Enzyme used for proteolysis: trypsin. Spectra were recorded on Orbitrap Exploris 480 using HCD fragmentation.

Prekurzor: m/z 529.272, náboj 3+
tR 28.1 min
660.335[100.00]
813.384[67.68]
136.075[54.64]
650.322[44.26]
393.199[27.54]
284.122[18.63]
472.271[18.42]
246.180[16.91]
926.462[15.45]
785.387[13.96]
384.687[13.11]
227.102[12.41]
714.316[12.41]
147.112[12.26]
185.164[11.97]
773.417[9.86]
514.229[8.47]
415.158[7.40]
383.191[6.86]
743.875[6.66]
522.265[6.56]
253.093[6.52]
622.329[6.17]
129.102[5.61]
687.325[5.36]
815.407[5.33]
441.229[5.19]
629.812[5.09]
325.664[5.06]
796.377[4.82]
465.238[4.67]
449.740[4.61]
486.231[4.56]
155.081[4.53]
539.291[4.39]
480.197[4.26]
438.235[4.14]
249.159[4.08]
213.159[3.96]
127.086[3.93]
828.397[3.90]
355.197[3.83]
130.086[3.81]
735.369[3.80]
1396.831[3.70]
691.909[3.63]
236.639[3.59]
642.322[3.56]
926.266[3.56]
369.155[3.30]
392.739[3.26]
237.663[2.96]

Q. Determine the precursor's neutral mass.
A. 1584.794 Da, the result of (m/z minus 1.00728) times 3.

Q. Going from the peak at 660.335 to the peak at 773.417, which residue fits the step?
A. It works out to 113.082, which fits leucine or isoleucine (L/I) (residue mass 113.084).

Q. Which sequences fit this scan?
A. VLDH[Oxidation]GQFIMGPEVK
Probability correct: 98%

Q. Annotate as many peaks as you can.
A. 127.086 int GP-CO; 129.102 y1-H2O; 130.086 y1-NH3; 147.112 y1; 155.081 int GP; 185.164 a2; 213.159 b2; 227.102 int PE; 236.639 y4++; 246.180 y2; 284.122 int GPE; 383.191 int GPEV; 415.158 int MGPE; 472.271 y4; 629.812 y11++; 642.322 y6-H2O; 660.335 y6; 687.325 y12++; 773.417 y7; 785.387 a7; 813.384 b7; 926.462 b8

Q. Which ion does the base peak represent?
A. That peak, m/z 660.335, is y6: the last 6 residues (MGPEVK), charge 1+.

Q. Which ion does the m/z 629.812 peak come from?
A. Peak m/z 629.812 -> y11++: the last 11 residues (HGQFIMGPEVK), charge 2+.

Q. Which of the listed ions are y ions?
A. y1, y2, y4, y6, y7, y11 and y12.

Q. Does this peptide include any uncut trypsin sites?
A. Missed sites: 0.